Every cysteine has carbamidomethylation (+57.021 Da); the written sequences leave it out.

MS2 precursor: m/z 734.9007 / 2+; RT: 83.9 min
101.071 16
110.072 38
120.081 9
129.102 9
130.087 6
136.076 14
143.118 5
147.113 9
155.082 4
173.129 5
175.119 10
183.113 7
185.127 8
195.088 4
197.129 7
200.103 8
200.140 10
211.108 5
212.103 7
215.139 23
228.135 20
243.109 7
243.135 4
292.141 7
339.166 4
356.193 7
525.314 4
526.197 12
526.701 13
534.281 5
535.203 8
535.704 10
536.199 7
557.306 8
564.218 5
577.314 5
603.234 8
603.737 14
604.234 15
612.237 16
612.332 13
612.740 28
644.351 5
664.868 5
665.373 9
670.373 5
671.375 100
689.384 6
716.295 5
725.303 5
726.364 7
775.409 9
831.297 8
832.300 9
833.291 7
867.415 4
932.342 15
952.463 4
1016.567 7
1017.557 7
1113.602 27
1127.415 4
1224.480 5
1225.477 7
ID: LNQPLQSYHQLK (confidence 99%)
Modified residues: none
Formula: C66H105N19O19
Mass error: +2.3 ppm
Share of listed intensity explained: 29%
Bonds covered: 5 of 11
Protein match: Protein-glutamine gamma-glutamyltransferase 4 (TGM4, P49221)
Taxon: Homo sapiens
Stretches of unproven order: L1-N2, P4-Q6, S7-Y8, H9-L11
Peak annotations:
imm Q	101.071
imm H	110.072
y1-18	129.102
y1-17	130.087
imm Y	136.076
y1	147.113
a2	200.140
b2-17	211.108
b2	228.135
b3-17	339.166
b3	356.193
y4	525.314
y9(2+)	557.306
y10-18(2+)	612.332
y6	775.409
y9	1113.602

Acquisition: Sample origin: Homo sapiens. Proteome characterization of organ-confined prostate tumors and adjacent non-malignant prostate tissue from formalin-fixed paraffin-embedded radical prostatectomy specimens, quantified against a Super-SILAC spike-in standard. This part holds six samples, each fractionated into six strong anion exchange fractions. Conditions of this sample: material: prostate tissue, FFPE radical prostatectomy; method: Super-SILAC spike-in standard, Q Exactive; extract: whole cell protein extract, FASP digest, SAX fractionation. MS2 fragmentation method: HCD.